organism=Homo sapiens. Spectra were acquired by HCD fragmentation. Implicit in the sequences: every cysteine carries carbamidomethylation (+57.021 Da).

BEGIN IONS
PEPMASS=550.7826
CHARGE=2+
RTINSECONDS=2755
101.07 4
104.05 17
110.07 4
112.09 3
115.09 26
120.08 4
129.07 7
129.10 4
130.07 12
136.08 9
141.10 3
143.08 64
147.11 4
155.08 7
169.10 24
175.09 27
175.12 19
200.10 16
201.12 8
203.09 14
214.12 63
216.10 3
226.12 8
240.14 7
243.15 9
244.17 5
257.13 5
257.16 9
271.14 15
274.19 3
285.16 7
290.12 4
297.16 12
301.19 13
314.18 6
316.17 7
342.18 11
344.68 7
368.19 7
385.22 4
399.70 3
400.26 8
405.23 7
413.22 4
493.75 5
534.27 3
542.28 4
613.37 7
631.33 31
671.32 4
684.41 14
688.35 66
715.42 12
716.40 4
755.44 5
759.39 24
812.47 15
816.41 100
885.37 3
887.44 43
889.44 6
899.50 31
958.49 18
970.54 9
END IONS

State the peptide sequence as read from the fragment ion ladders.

For the precursor at m/z 550.7826 in charge state 2+, the neutral mass is 1099.551 Da.

y series from the C-terminal end, starting value H2O + H+ (19.018):
y1 175.12: +156.10 = R
y2 274.19: +99.07 = V
y3 405.23: +131.04 = M
y4 534.27: +129.04 = E
y5 631.33: +97.06 = P
y6 688.35: +57.02 = G
y7 759.39: +71.04 = A
y8 816.41: +57.02 = G
y9 887.44: +71.03 = A
y10 958.49: +71.05 = A
Gap from the last y ion to MH+: 142.07 = a mass that would fit A + A

b series (read from the N-terminus; start 1.007, a proton):
b2 143.08: +142.07 = a mass that would fit A + A
b3 214.12: +71.04 = A
b4 285.16: +71.04 = A
b5 342.18: +57.02 = G
b6 413.22: +71.04 = A

These singly charged ions give only part of the sequence: (142.07 Da)AAGAGPEMVR.

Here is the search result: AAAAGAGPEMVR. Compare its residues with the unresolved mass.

142.07: AA, 142.074 by calculation
Whole peptide: calculated 1099.544 Da, measured 1099.551.

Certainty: 99%
Ion assignments:
internal AG-CO	101.07
imm(M)	104.05
imm(R-NH3)	112.09
a2	115.09
internal AG	129.07
b2	143.08
internal GP	155.08
y1	175.12
internal AAG	200.10
b3	214.12
internal AGP	226.12
internal AGAG	257.13
y2-NH3	257.16
internal AAAG	271.14
y2	274.19
b4	285.16
a5	314.18
b5	342.18
y6²⁺	344.68
a6	385.22
y8-H2O²⁺	399.70
y3	405.23
b6	413.22
y4	534.27
y5	631.33
y6-NH3	671.32
y6	688.35
y7	759.39
y8	816.41
y9	887.44
y10	958.49